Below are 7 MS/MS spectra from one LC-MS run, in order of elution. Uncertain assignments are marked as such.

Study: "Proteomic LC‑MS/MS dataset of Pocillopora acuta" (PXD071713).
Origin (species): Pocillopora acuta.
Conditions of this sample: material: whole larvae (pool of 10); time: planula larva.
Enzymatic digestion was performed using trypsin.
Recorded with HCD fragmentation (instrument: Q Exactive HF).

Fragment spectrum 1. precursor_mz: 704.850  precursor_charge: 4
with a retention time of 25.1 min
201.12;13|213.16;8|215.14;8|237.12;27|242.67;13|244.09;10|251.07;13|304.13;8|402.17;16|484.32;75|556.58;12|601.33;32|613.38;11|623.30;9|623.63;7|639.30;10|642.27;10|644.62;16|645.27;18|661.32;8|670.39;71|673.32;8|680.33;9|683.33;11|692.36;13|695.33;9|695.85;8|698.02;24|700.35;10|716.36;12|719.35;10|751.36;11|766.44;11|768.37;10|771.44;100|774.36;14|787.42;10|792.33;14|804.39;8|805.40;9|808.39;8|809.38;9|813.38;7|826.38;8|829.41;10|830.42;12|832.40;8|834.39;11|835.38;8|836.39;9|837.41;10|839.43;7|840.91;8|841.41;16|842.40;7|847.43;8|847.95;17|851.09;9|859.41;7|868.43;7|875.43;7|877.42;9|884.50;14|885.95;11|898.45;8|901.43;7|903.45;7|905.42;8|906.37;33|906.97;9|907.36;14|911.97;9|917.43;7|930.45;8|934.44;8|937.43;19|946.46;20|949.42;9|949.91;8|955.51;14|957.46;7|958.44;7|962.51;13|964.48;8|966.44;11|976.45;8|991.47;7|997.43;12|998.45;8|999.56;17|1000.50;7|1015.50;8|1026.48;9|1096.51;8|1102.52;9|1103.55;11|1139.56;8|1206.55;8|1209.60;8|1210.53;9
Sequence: TYHNEFNPPKKPM(ox)TDDITGEPLVR as its M+1 isotope, probability 90%
Intensity explained: 38%
Observed mass: 2815.371 Da (M+1 peak)
Ions assigned:
a2+	237.12
y4++	242.67
b3+	402.17
y4+	484.32
y5+	613.38
b16+++	644.62
b5+	645.27
y6+	670.39
y12-NH3++	673.32
prec-NH3++++	700.35
y7+	771.44
b6+	792.33
y21+++	805.40
b14-H2O++	842.40
y22+++	851.09
b7+	906.37
y16++	906.97
y17++	955.51
b16++	966.44
y9+	999.56
b21-NH3++	1206.55

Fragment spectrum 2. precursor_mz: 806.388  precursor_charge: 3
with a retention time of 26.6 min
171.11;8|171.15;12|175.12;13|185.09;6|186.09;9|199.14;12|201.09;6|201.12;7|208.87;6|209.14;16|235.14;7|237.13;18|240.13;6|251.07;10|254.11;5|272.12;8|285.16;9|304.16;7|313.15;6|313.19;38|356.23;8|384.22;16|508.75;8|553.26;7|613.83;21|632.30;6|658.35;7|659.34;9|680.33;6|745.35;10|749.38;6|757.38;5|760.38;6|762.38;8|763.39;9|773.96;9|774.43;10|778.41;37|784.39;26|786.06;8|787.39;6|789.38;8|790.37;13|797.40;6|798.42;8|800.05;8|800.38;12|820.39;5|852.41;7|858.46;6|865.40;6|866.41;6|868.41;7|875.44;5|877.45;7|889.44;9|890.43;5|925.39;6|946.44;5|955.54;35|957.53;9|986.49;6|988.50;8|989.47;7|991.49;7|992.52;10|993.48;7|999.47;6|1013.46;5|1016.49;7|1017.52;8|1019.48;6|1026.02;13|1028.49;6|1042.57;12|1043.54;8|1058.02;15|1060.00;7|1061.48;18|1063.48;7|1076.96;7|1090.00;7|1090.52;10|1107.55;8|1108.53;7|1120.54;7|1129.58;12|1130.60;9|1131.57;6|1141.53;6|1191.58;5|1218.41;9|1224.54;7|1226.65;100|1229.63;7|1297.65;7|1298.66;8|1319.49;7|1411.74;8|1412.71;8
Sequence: YRPAGNMVGDYAENVPKGSFDK as its M+2 isotope, probability 85%
Intensity explained: 12%
Observed mass: 2416.142 Da (M+2 peak)
Ions assigned:
y5+	553.26
b6+	659.34
y7+	778.41
b7+	790.37
prec-NH3+++	800.05
b8+	889.44
b9+	946.44
b10+	1061.48
y11+	1191.58
b11+	1224.54

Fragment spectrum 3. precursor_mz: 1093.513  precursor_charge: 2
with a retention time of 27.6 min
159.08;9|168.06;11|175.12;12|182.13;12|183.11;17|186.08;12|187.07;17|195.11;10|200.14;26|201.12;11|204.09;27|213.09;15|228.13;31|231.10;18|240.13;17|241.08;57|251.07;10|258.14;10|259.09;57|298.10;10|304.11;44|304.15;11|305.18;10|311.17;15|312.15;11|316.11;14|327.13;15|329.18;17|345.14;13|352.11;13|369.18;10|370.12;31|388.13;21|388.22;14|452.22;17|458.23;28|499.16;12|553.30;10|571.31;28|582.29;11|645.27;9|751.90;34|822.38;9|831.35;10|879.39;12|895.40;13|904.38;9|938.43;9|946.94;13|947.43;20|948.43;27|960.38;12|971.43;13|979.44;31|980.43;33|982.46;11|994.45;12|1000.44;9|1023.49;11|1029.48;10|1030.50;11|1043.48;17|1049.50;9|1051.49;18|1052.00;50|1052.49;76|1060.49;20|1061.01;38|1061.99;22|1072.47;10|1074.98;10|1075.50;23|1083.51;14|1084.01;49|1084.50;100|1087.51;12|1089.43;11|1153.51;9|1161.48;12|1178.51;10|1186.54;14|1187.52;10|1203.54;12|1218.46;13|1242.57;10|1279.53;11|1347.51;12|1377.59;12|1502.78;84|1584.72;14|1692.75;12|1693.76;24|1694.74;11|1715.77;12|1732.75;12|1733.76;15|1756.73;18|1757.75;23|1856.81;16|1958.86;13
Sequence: QVTVGDCNTERPGFLDM[+15.9949]TGK as its M+2 isotope, probability 45% or QVTVGDCN[+0.9840]TERPGFLDM[+15.9949]TGK as its M+1 isotope, probability 30%
The extra dalton could be deamidation or an isotope peak.
Observed mass: 2185.011 Da (M+2 peak)
Ions assigned, assuming the first:
a2+	200.14
b2+	228.13
y3+	305.18
b3-H2O+	311.17
b3-NH3+	312.15
b3+	329.18
y4-CH4SO+	388.22
y4+	452.22
b6-H2O+	582.29
prec-H2O++	1083.51
prec-H2O++ 13C	1084.01
b11+	1203.54
y14+	1584.72
b16-NH3+	1715.77

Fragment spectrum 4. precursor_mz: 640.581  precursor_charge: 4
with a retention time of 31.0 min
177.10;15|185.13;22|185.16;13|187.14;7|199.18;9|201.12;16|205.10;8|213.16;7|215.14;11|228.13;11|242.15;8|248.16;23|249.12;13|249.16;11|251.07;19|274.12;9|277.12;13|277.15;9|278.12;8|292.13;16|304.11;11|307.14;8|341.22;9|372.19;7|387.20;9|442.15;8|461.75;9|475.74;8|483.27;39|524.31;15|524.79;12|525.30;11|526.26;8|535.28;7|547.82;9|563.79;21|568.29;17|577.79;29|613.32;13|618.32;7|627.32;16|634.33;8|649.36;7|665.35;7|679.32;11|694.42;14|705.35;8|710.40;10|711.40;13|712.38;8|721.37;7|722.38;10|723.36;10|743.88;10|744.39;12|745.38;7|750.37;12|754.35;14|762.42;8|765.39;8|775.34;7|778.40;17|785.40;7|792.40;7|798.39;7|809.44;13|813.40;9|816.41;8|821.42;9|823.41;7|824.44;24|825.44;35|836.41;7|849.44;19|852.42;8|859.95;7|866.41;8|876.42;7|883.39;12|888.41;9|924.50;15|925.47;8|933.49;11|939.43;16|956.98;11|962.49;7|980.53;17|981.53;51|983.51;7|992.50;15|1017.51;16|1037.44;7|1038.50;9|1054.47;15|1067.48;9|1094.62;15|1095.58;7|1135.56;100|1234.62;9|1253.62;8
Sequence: GLGFSIAGGKGNQHVPNDDGIYITK as its M+1 isotope, probability 90%
Intensity explained: 25%
Observed mass: 2558.295 Da (M+1 peak)
Ions assigned:
b3+	228.13
internal IAG	242.15
y2+	248.16
internal GFS-H2O	274.12
internal GFS	292.13
internal PNDD	442.15
y4+	524.31
y10++	568.29
y6+	694.42
b15++	712.38
y13++	750.37
y7-NH3+	792.40
y14-H2O++	798.39
y7+	809.44
y18++	956.98
y19-H2O++	983.51
y19++	992.50
y9+	1038.50
y10+	1135.56
y11+	1234.62

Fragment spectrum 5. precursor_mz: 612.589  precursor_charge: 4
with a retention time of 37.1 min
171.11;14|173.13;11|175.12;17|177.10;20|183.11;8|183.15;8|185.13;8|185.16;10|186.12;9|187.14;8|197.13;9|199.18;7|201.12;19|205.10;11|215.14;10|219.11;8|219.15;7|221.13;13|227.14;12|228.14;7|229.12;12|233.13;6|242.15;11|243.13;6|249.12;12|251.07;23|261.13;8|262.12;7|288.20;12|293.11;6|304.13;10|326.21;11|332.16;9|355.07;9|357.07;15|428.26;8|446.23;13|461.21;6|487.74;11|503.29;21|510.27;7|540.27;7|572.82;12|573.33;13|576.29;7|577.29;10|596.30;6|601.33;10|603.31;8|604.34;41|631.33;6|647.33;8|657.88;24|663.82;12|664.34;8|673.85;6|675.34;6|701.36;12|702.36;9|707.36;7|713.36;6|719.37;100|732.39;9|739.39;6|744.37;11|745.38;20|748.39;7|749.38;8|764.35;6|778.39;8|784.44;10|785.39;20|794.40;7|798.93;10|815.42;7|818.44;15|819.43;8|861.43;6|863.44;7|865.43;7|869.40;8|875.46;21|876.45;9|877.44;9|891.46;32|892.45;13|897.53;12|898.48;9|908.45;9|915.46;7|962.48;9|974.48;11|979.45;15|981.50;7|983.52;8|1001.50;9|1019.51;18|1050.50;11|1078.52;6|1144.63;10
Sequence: GIKDKGVEVFALGIGSGVDTSQLR as its M+1 isotope, probability 99%
Intensity explained: 31%
Observed mass: 2446.327 Da (M+1 peak)
Ions assigned:
b2+	171.11
y1+	175.12
internal GIG	228.14
internal ALG	242.15
y2+	288.20
y4+	503.29
b11++	572.82
b11++ 13C	573.33
y5+	604.34
b13++	657.88
y6-H2O+	701.36
y6+	719.37
y7+	818.44
y8+	875.46
y9+	962.48
y10-H2O+	1001.50
y10+	1019.51
b11+	1144.63

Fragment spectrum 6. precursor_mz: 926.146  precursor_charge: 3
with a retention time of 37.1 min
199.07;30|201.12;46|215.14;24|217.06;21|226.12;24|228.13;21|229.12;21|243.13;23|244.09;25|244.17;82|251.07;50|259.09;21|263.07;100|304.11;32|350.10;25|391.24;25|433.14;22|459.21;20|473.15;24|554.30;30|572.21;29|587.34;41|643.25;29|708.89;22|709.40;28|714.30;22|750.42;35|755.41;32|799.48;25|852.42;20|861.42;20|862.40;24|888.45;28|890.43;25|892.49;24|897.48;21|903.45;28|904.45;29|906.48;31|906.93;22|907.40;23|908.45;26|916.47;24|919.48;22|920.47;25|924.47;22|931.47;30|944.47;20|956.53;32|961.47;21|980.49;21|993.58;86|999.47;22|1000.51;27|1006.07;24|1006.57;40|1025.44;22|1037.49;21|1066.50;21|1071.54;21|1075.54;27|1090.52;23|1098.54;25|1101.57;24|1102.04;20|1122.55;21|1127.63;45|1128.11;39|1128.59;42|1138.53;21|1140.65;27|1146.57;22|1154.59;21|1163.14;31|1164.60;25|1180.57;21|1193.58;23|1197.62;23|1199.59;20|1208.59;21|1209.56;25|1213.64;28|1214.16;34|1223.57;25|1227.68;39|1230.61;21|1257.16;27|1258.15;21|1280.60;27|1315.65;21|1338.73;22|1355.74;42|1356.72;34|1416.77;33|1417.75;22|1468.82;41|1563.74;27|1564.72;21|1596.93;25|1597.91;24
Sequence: M(ox)DSTANEVESVKIQSFPTLKYFPK as its M+1 isotope, probability 85%
Intensity explained: 31%
Observed mass: 2775.416 Da (M+1 peak)
Ions assigned:
b2-CH4SO+	199.07
y2+	244.17
b2+	263.07
internal DST	304.11
b3+	350.10
y3+	391.24
b4-H2O+	433.14
y4+	554.30
internal PTLKYF	750.42
y16++	956.53
y8+	993.58
y17++	1006.07
y17++ 13C	1006.57
y19++	1127.63
y9+	1140.65
y20++	1163.14
y21++	1213.64
y10+	1227.68
y22++	1257.16
y11-NH3+	1338.73
y11+	1355.74
y12+	1468.82
y13+	1596.93

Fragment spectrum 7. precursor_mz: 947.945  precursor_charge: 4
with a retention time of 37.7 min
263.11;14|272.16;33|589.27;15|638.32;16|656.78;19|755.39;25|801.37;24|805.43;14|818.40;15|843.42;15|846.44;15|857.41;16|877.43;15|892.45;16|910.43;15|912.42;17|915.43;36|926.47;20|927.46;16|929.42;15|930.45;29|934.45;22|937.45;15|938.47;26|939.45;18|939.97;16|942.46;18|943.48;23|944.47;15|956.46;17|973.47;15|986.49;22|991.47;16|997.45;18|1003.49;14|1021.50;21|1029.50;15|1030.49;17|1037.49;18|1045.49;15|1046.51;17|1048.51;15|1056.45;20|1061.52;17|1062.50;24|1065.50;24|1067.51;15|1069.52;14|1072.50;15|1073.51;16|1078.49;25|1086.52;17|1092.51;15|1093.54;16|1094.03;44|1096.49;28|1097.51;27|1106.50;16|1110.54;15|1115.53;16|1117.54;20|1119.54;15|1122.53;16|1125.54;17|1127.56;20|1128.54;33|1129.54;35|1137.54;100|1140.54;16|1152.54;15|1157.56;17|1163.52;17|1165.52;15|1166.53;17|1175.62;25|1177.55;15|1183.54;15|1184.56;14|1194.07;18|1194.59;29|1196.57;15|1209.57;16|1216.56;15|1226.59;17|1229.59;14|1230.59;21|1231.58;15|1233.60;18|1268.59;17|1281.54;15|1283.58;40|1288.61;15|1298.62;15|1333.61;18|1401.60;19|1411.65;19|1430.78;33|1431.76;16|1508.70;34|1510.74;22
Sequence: EVGTGYFDQVSM(ox)AISGGTSSTTALKGSTEEEQFTQK as its M+1 isotope, probability 90%
Intensity explained: 30%
From protein: isocitrate lyase (PMEA_00025214, A0AAU9XKU0)
Residues: 383-418
Observed mass: 3787.751 Da (M+1 peak)
Ions assigned:
internal AIS	272.16
b6-H2O+	589.27
y35++++	915.43
y17-NH3++	934.45
y18++	986.49
y20++	1065.50
b10-H2O+	1078.49
y21++	1094.03
b10+	1096.49
y31+++	1115.53
y22-H2O++	1128.54
y22++	1137.54
b11-H2O+	1165.52
b11-H2O+ 13C	1166.53
b11+	1183.54
y23++	1194.07
y24++	1229.59
y11+	1283.58
b13+	1401.60
y12+	1411.65
y29-H2O++	1508.70